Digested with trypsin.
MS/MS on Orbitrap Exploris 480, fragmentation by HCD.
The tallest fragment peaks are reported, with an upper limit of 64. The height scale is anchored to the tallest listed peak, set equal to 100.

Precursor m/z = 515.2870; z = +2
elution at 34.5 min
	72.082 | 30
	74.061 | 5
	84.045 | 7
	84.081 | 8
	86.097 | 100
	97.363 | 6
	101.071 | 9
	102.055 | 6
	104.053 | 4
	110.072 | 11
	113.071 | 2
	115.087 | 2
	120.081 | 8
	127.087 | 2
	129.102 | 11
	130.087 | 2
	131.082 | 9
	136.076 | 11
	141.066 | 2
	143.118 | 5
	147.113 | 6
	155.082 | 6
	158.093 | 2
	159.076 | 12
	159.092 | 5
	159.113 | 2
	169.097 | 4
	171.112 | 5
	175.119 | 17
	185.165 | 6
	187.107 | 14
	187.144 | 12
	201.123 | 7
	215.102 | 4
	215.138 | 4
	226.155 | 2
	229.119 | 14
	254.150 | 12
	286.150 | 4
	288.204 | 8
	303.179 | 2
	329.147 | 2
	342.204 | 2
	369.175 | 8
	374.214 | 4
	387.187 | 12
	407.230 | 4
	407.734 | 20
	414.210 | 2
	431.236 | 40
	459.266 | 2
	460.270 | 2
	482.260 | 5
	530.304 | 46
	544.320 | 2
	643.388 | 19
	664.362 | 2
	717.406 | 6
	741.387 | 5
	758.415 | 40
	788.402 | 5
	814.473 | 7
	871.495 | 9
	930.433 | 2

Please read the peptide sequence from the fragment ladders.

From precursor m/z 515.2870 and charge 2+, the neutral mass comes to 1028.559 Da.

y ions, from the C-terminus, starting at water plus a proton (19.018):
y1 175.119: +156.101 = R
y2 303.179: +128.060 = Q
y3 374.214: +71.035 = A
y4 431.236: +57.022 = G
y5 530.304: +99.068 = V
y6 643.388: +113.084 = L/I
y7 758.415: +115.027 = D
y8 871.495: +113.080 = L/I
What remains between the final y ion and the whole peptide (MH+)? 158.07 = a gap that could be A + S, or G + T

Starting from a proton (1.007), the b series reads from the N-terminus:
b2 159.076: +158.069 = a gap that could be A + S, or G + T
b4 387.187: +228.111 = a gap that could be D + L/I, or E + V, or M + P

Combined: <158.069>LDLVGAQR. These steps give only the mass of each gap. Any L could be I.

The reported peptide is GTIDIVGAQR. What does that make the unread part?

Gap 158.069 -> GT (158.069)
Total: 1028.561 Da calculated, 1028.559 Da from the precursor.

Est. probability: 99%
Explained peaks: Imm-L/I 86.10; y5 530.30; y7 758.42; y4 431.24; Imm-V 72.08; y6 643.39; y1 175.12; int(ID) 229.12; b4 387.19; b3-18 254.15; b2 159.08; int(TI-28) 187.14; a2 131.08; Imm-Q 101.07; y8 871.50; b4-18 369.18; Imm-Q-17 84.05; int(ID-28) 201.12; y7-17 741.39; Imm-T 74.06; b5-18 482.26; y2-17 286.15; int(TI) 215.14; y3 374.21; int(IDI) 342.20; y4-17 414.21; y1-17 158.09; b2-18 141.07; y2 303.18